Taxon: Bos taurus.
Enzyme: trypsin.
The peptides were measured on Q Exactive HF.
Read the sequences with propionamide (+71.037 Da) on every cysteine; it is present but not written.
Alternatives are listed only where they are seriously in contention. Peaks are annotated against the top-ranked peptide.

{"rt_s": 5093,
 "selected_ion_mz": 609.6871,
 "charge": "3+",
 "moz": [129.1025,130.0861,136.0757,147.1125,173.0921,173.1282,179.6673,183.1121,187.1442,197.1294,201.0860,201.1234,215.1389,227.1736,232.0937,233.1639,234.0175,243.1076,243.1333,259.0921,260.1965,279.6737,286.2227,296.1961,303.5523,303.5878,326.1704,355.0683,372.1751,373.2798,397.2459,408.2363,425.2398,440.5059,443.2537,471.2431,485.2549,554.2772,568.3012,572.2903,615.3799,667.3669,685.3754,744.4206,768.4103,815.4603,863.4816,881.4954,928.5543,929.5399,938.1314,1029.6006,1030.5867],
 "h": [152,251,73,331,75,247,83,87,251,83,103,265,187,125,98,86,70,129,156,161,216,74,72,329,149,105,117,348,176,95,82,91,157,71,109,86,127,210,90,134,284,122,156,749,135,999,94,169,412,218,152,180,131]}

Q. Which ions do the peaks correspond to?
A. 147.1125 (y1+), 260.1965 (y2+), 373.2798 (y3+), 187.1442 (y3++), 615.3799 (y5+), 744.4206 (y6+), 815.4603 (y7+), 408.2363 (y7++), 928.5543 (y8+), 1029.6006 (y9+), 201.1234 (b2+), 685.3754 (b6+), 129.1025 (y1-H2O+), 130.0861 (y1-NH3+), 183.1121 (b2-H2O+), 296.1961 (b3-H2O+), 667.3669 (b6-H2O+), 881.4954 (b8-H2O+), 173.1282 (a2+), 173.0921 (int. AE-CO), 197.1294 (int. LT-H2O), 201.0860 (int. AE), 215.1389 (int. LT), 227.1736 (int. LL), 243.1076 (int. NQ), 243.1333 (int. LE), 259.0921 (int. EE), 372.1751 (int. LEE)

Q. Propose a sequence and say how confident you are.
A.
* LSLLEELTLAENQLLK: high, 99%

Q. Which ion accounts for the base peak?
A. m/z 815.4603 is due to y7+, that is, the last 7 residues (AENQLLK), charge 1+.

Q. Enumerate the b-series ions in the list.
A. b2 and b6.

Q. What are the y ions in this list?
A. y1, y2, y3, y5, y6, y7, y8 and y9.

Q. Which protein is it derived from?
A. Mimecan (OGN, P19879), residues 167 to 182.